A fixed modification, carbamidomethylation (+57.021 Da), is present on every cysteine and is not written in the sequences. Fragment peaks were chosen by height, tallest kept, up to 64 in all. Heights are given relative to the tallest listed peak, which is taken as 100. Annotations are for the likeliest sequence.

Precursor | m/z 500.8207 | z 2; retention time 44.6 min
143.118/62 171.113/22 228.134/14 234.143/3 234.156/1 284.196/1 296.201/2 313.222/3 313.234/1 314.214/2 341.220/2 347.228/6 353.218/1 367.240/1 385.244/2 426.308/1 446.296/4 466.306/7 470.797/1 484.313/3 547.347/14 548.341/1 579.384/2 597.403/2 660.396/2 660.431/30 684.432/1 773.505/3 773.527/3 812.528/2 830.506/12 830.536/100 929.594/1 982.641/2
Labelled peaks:
234.143  y2 +SK
347.228  y3 +I
446.296  y4 +V
547.347  y5 +T
660.431  y6 +L
773.505  y7 +L
830.536  y8 +G
929.594  y9 +V
171.113  b2 +AV
228.134  b3 +G
341.220  b4 +L
812.528  y8-18
143.118  a2
313.222  a4
284.196  internal-GLL
385.244  internal-GLLT
Suggested sequence: AVGLLTVISK
Posterior probability: 99%
PTMs: none
Precursor mass error: -6.0 ppm
Bonds covered: 8 of 9
Neutral mass: 999.627 Da
Stretches of unproven order: S9-K10

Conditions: Species listed for the study: Pan troglodytes and Pongo pygmaeus. Sample details: material: seminal plasma. Proteolytic enzyme: trypsin. What were the spectra measured on? Orbitrap Fusion.